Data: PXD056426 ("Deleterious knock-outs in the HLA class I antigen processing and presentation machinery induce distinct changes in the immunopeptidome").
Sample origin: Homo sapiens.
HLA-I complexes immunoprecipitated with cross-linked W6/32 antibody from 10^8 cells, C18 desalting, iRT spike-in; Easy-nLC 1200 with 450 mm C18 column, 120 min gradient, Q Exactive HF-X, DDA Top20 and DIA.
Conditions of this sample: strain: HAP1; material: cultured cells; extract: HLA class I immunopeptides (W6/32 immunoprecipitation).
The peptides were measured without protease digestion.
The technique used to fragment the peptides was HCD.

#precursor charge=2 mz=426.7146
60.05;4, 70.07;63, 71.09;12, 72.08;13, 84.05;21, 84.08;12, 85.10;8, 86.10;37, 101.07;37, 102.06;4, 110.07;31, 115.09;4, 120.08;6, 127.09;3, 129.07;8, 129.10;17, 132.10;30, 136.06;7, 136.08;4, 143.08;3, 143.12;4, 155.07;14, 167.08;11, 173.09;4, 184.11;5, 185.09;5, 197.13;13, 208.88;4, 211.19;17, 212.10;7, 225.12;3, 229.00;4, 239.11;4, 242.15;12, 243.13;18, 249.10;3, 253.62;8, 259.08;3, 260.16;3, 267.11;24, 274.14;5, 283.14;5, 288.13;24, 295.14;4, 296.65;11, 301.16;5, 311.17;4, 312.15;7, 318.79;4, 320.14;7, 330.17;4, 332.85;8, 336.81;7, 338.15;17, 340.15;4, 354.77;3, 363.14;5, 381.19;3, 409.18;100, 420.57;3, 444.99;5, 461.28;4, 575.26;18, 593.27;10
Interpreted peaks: [(132.10, "y1 +L"), (260.16, "y2 +Q"), (267.11, "b2 +HE"), (338.15, "b3 +A"), (409.18, "b4 +A"), (253.62, "b5++ +P"), (593.27, "b6 +S"), (242.15, "y2-H2O"), (243.13, "y2-NH3"), (330.17, "y3-NH3"), (249.10, "b2-H2O"), (320.14, "b3-H2O"), (575.26, "b6-H2O"), (288.13, "b6-H2O++"), (239.11, "a2"), (381.19, "a4"), (115.09, "AA-CO internal"), (143.08, "AA internal"), (167.08, "PS-H2O internal"), (185.09, "PS internal"), (60.05, "immonium S"), (70.07, "immonium P"), (84.05, "immonium E-H2O"), (86.10, "immonium L/I"), (101.07, "immonium Q"), (102.06, "immonium E"), (110.07, "immonium H")]
Possible sequences:
1. HEAAPSQL	0.99
Mods: none | Elemental formula: C36H57N11O13 | Mass error: +1.1 ppm | Intensity explained: 67% | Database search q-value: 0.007 | From protein: Uncharacterized protein C1orf198 (C1orf198, Q9H425) | Residues: 276-283 | Stretches of unproven order: H1-E2